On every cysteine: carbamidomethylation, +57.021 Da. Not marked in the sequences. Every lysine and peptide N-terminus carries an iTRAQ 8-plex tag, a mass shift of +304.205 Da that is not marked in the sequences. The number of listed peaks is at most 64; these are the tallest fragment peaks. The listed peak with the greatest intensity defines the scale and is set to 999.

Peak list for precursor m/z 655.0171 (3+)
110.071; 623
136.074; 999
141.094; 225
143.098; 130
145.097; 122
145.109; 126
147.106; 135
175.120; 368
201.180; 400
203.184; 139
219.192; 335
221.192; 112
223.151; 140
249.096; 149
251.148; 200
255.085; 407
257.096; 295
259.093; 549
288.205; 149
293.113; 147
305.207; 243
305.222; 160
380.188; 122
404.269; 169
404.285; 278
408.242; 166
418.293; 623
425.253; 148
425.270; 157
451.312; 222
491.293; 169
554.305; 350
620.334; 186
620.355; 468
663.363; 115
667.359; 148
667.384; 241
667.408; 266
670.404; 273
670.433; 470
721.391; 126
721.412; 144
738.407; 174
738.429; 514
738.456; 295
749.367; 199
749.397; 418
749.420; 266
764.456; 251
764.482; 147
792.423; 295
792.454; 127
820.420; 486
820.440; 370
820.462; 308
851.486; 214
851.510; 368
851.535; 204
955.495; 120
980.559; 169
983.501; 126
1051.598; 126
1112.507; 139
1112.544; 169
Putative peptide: LSDEAYEIALEHIR (0.99)
Modifications: only the fixed ones
Elemental formula: C80[13C]7H139N22[15N]O28
Share of listed intensity explained: 39%
Bond coverage: 12 of 13
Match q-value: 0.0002
Observed mass: 1962.029 Da
Order taken from the database: S2-D3
Annotation:
| m/z | ion |
|---|---|
| 110.071 | immonium H |
| 136.074 | immonium Y |
| 175.120 | y1 |
| 288.205 | y2 |
| 408.242 | y3-NH3 |
| 418.293 | b1 |
| 425.270 | y3 |
| 554.305 | y4 |
| 620.355 | b3 |
| 667.384 | y5 |
| 721.391 | y6-NH3 |
| 738.429 | y6 |
| 749.397 | b4 |
| 820.440 | b5 |
| 851.510 | y7 |
| 980.559 | y8 |
| 983.501 | b6 |
| 1112.544 | b7 |

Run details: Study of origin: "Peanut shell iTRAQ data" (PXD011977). This one is from Arachis hypogaea. Enzyme: trypsin. Source instrument: TripleTOF 5600.